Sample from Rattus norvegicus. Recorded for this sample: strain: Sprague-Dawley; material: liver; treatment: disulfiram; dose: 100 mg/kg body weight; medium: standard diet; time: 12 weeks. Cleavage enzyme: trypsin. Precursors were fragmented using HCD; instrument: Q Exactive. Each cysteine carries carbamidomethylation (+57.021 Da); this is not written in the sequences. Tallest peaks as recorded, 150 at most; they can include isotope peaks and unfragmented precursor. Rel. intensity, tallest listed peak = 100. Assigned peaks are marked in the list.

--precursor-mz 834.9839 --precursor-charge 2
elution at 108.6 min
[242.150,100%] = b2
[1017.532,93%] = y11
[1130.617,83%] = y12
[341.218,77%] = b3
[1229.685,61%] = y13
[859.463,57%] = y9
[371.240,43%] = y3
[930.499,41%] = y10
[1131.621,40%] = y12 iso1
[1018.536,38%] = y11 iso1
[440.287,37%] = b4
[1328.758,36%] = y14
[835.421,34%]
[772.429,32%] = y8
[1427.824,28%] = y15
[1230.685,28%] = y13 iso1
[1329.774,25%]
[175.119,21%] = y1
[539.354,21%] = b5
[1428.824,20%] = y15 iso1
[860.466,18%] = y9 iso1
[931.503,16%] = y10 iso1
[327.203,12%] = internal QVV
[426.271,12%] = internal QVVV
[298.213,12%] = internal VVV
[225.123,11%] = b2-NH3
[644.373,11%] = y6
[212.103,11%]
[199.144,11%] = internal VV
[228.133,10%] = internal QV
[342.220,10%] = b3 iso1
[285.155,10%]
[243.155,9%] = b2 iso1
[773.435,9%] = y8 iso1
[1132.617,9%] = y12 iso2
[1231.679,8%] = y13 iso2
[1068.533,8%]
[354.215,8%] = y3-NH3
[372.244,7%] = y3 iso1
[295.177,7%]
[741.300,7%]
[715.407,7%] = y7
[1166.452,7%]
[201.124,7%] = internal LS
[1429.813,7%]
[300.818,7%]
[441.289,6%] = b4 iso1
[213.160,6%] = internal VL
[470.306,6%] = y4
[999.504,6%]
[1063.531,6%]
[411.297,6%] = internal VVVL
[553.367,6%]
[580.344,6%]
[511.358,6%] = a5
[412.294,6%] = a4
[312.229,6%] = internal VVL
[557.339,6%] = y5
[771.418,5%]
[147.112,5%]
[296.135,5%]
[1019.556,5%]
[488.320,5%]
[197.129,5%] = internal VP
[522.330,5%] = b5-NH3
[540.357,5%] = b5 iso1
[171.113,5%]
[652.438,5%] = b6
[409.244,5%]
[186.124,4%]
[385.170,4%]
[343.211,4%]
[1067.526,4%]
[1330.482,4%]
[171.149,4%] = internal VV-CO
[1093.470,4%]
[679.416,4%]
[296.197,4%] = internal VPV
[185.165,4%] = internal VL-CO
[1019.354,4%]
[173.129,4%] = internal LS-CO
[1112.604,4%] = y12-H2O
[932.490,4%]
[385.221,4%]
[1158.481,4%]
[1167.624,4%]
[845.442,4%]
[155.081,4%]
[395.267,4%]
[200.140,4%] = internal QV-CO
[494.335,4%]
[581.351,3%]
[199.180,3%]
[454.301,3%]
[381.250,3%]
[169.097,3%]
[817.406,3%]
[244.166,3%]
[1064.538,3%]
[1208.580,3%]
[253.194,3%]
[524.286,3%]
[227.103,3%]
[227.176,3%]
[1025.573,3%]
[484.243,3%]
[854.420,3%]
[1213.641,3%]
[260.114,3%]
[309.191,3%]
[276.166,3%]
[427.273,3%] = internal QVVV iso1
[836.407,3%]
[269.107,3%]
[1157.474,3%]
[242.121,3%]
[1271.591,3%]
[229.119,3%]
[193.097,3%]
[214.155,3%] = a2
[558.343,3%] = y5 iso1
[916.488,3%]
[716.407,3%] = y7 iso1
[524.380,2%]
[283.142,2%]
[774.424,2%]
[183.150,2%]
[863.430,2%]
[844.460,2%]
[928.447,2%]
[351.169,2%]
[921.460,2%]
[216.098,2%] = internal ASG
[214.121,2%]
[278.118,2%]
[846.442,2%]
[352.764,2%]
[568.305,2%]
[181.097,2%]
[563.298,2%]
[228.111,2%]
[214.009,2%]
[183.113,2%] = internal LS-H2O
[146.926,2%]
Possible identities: {"IQVVVLSASGASSVPVR": "confident"}
Chemical formula: C73H129N21O23 | Backbone bonds with an ion: 14 of 16 | Protein: Heparan sulfate proteoglycan 2 (Hspg2, F1LTJ5) | Organism: Rattus norvegicus | Stretches of unproven order: I1-Q2, P15-V16